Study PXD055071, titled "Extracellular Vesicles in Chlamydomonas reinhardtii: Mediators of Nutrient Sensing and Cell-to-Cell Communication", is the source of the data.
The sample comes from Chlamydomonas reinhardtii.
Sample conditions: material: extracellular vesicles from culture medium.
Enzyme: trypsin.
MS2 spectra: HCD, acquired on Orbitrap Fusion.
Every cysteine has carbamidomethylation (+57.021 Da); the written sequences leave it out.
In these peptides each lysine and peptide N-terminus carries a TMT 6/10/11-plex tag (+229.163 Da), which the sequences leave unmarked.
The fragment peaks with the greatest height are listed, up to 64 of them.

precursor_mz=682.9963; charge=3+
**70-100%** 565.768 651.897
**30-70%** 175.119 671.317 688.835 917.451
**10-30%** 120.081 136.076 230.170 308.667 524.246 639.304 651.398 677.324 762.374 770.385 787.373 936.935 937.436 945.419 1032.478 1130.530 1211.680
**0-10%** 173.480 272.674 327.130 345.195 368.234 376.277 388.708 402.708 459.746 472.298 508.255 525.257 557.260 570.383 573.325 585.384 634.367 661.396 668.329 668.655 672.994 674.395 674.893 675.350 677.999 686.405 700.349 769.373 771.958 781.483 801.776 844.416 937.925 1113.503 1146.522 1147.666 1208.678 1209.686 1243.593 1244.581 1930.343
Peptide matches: {"DRDTSPNDFVFYADR": "almost certain, 99%"}
Formula: C87[13C]4H132N23[15N]O30; Calculated mass: 2045.9646 Da; Mass error: +1.2 ppm; Intensity explained: 62%; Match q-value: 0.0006; Protein match: Uridine kinase (CHLRE_16g681850v5, A0A2K3CV13); Neutral mass: 2045.967 Da
Matched peaks: 565.77 [b8++], 671.32 [y5], 917.45 [y7], 175.12 [y1], 688.84 [b10++], 639.30 [b9++], 770.39 [y6], 762.37 [b11++], 677.32 [precursor-NH3+++], 937.44 [b14++ isotope], 524.25 [y4], 230.17 [tag ion], 936.94 [b14++], 120.08 [immonium F], 787.37 [b5-NH3], 136.08 [immonium Y], 1032.48 [y8], 308.67 [b3++], 1130.53 [b8], 1146.52 [y9], 327.13 [int. PND], 508.26 [b7++], 345.20 [b1], 1113.50 [b8-NH3], 700.35 [b4-NH3], 557.26 [b8-NH3++], 402.71 [b5++]